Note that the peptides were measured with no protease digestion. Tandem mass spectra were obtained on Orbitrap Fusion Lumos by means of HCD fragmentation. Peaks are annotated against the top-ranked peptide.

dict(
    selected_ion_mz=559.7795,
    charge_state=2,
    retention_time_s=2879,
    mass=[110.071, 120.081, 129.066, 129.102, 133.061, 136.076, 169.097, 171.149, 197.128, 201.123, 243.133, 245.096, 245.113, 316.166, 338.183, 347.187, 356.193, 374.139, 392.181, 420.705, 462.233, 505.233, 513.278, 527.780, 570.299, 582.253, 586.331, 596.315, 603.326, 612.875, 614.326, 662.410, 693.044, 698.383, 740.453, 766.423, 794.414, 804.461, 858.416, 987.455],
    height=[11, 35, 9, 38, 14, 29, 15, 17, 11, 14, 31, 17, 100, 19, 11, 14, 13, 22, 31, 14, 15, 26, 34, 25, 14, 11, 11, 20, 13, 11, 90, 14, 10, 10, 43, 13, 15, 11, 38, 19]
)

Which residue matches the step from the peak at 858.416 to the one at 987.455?
With a residue mass of 129.043, glutamate (E) matches the gap of 129.039.

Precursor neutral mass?
1117.544 Da [(m/z − 1.00728) × 2].

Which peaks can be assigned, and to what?
mz,ion
505.233,y4
513.278,b4
614.326,b5 +T
356.193,b6²⁺ +P
858.416,b7 +M(+15.99)
987.455,b8 +E
243.133,y2-H2O
596.315,b5-H2O
347.187,b6-H2O²⁺
794.414,b7-CH4SO
420.705,b7-H2O²⁺
586.331,a5
527.780,prec-CH4SO²⁺
374.139,PM(+15.99)E internal

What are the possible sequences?
NRLETPM(+15.99)EL (near certain)

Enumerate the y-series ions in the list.
y4.

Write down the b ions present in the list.
b4, b5, b6, b7 and b8.

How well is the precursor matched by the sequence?
+0.6 ppm, based on a calculated m/z of 559.7792.

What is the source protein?
Intermembrane lipid transfer protein VPS13D (VPS13D, Q5THJ4), residues 3056 to 3064.